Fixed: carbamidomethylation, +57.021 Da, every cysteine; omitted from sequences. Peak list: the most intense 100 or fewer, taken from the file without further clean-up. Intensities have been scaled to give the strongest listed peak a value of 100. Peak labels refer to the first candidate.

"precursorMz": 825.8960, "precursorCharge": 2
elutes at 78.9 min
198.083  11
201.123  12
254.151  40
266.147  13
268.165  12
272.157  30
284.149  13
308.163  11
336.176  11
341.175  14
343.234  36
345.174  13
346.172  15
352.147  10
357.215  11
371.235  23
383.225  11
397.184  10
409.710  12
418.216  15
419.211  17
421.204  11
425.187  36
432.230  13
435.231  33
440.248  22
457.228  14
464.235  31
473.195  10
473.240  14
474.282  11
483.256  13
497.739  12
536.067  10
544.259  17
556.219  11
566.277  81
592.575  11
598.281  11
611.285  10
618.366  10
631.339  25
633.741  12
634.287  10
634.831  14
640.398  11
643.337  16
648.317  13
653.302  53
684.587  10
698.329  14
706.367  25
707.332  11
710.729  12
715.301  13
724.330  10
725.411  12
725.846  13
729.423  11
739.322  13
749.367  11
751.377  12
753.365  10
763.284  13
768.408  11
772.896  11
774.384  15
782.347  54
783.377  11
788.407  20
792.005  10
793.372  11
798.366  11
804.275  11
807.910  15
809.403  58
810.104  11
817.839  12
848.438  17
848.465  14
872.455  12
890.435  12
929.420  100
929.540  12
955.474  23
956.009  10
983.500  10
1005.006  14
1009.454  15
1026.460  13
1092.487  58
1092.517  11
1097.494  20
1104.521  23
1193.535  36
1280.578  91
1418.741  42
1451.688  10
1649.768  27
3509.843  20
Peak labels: 435.231 [y3 +PYR] | 566.277 [y4 +M] | 653.302 [y5 +S] | 782.347 [y6 +E] | 929.420 [y7 +F] | 1092.487 [y8 +Y] | 1193.535 [y9 +T] | 1280.578 [y10 +S] | 725.846 [y12++ +AV] | 201.123 [b2 +IS] | 272.157 [b3 +A] | 371.235 [b4 +V] | 418.216 [y3-NH3] | 254.151 [b3-H2O] | 440.248 [b5-H2O] | 343.234 [a4]
Best hit: ISAVSTYFESMPYR - almost certain, 99%
Calculated mass: 1649.7759 Da | Precursor error: +0.9 ppm | Matched intensity: 36% | Order taken from the database: I1-S2, P12-R14

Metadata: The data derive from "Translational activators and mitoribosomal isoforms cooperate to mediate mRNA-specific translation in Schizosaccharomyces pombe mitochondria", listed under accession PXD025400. Origin (species): Schizosaccharomyces pombe 927. Sample details: material: mitochondria; extract: anti-cMyc immunoprecipitate. Protease: trypsin. MS used: timsTOF Pro.